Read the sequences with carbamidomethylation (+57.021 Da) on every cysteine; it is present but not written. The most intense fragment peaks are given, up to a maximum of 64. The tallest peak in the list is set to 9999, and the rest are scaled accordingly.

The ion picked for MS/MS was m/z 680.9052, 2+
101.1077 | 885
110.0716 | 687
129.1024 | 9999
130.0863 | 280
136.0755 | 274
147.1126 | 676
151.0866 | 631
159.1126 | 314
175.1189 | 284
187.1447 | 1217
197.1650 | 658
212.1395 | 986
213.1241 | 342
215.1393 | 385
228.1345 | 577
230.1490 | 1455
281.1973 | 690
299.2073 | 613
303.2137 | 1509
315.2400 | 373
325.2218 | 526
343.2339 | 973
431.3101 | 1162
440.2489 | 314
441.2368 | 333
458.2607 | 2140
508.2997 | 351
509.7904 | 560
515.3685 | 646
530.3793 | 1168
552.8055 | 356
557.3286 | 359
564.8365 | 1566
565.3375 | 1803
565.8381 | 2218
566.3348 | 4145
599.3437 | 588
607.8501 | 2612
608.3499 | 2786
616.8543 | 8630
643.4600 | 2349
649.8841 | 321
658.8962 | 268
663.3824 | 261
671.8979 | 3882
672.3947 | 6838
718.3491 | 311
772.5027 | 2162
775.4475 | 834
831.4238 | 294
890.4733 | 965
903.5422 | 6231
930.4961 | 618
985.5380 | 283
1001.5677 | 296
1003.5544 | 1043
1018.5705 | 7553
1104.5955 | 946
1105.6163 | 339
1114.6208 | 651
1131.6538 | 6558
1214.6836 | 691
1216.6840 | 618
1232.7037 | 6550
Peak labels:
| m/z | ion |
|---|---|
| 147.11 | y1 |
| 303.21 | y2 |
| 431.31 | y3 |
| 530.38 | y4 |
| 643.46 | y5 |
| 772.50 | y6 |
| 903.54 | y7 |
| 1018.57 | y8 |
| 509.79 | y8^2 |
| 1131.65 | y9 |
| 566.33 | y9^2 |
| 1232.70 | y10 |
| 616.85 | y10^2 |
| 230.15 | b2 |
| 343.23 | b3 |
| 458.26 | b4 |
| 718.35 | b6 |
| 831.42 | b7 |
| 930.50 | b8 |
| 1214.68 | b10 |
| 607.85 | b10^2 |
| 129.10 | y1-H2O |
| 130.09 | y1-NH3 |
| 1114.62 | y9-NH3 |
| 557.33 | y9-H2O^2 |
| 212.14 | b2-H2O |
| 213.12 | b2-NH3 |
| 325.22 | b3-H2O |
| 440.25 | b4-H2O |
| 441.24 | b4-NH3 |
| 101.11 | a1 |
| 315.24 | a3 |
| 671.90 | parent-H2O^2 |
| 672.39 | parent-NH3^2 |
| 187.14 | TI-CO internal |
| 215.14 | TI internal |
| 608.35 | b10^2 M+1 |
Putative peptide: KTIDMELVKRK - 99%
Molecular formula: C59H109N17O17S | Bonds covered: 10 of 10 | Protein's organism: Homo sapiens | Precursor neutral mass: 1359.796 Da

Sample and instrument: This one is from Homo sapiens. Experimental condition: strain: SUP-B15; material: cells; extract: HLA class I bound peptides (immunoprecipitation); method: Q Exactive. The peptide ions were fragmented by HCD.